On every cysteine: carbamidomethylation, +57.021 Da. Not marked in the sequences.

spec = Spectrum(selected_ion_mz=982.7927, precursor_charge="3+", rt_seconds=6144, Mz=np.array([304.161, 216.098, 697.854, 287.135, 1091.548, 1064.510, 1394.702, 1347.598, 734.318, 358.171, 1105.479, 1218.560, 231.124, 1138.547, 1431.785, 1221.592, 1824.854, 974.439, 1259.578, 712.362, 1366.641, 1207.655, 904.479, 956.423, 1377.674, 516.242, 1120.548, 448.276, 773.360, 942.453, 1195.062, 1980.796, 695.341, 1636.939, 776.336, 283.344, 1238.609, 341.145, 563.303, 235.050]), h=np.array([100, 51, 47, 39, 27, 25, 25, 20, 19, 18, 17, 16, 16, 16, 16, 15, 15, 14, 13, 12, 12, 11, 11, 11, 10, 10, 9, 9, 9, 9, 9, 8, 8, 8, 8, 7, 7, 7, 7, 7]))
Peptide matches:
- SQAAAENFPFCTIDPNESRVPVPDER (confidence 0.90)
PTMs: only the fixed ones
Calculated mass: 2945.3614 Da
Precursor mass error: -1.7 ppm
Measured neutral mass: 2945.356 Da
Fragment assignments: {"216.098": "b2", "287.135": "b3", "304.161": "y2", "341.145": "b4-NH3", "358.171": "b4", "516.242": "y4", "695.341": "y6-NH3", "697.854": "y12++", "712.362": "y6", "734.318": "internal PFCTID", "942.453": "y16++", "1064.510": "y18++", "1195.062": "y20++", "1259.578": "y21++", "1377.674": "y12-NH3", "1394.702": "y12"}

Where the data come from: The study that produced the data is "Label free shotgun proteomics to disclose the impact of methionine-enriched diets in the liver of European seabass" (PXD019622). The sample is from Dicentrarchus labrax. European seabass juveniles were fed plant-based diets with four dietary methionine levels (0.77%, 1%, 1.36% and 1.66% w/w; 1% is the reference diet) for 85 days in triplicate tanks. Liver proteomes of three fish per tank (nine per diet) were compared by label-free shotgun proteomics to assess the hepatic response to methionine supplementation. Experimental condition: material: liver; time: 85 days of feeding. Cleaved with trypsin. The instrument in this experiment was Q Exactive.